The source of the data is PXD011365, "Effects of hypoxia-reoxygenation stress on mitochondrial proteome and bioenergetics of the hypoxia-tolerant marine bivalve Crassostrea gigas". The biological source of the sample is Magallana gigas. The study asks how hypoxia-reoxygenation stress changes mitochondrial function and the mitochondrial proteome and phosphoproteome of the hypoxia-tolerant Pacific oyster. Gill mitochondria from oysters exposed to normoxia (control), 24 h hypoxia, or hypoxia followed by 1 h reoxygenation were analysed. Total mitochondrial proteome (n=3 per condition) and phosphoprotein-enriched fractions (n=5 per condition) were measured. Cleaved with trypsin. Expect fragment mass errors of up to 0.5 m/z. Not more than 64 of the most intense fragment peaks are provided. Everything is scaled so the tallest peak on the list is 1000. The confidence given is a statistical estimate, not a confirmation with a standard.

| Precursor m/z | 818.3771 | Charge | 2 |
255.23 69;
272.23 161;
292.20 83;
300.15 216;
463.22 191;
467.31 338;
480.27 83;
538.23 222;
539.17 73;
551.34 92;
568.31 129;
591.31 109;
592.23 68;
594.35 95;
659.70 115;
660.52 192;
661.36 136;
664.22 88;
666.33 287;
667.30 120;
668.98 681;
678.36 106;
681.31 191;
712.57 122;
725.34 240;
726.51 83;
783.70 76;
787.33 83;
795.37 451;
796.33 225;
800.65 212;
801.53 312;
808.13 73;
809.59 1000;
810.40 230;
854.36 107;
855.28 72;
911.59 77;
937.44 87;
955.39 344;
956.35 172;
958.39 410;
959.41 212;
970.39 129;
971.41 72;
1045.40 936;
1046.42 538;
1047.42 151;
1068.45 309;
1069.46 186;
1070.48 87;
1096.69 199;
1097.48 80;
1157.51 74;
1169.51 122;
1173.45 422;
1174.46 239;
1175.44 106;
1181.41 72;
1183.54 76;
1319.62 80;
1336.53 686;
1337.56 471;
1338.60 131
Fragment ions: [(467.31, "y3 +YER"), (538.23, "y4 +A"), (666.33, "y5 +Q"), (795.37, "y6 +E"), (958.39, "y7 +Y"), (1045.40, "y8 +S"), (1173.45, "y9 +Q"), (1336.53, "y10 +Y"), (668.98, "y10^2"), (725.34, "y11^2 +L"), (300.15, "b2 +WL"), (463.22, "b3 +Y"), (591.31, "b4 +Q"), (678.36, "b5 +S"), (970.39, "b7 +YE"), (1169.51, "b9 +QA"), (272.23, "a2"), (809.59, "precursor-H2O^2"), (539.17, "y4 13C"), (667.30, "y5 13C"), (796.33, "y6 13C"), (959.41, "y7 13C"), (971.41, "b7 13C"), (1046.42, "y8 13C"), (1174.46, "y9 13C"), (1337.56, "y10 13C")]
Likeliest peptide: WLYQSYEQAYER
Assignment confidence: near certain
Competing matches: none in contention
PTMs: none
Error: +1.9 ppm
Backbone bonds with an ion: 9 of 11
Measured neutral mass: 1634.740 Da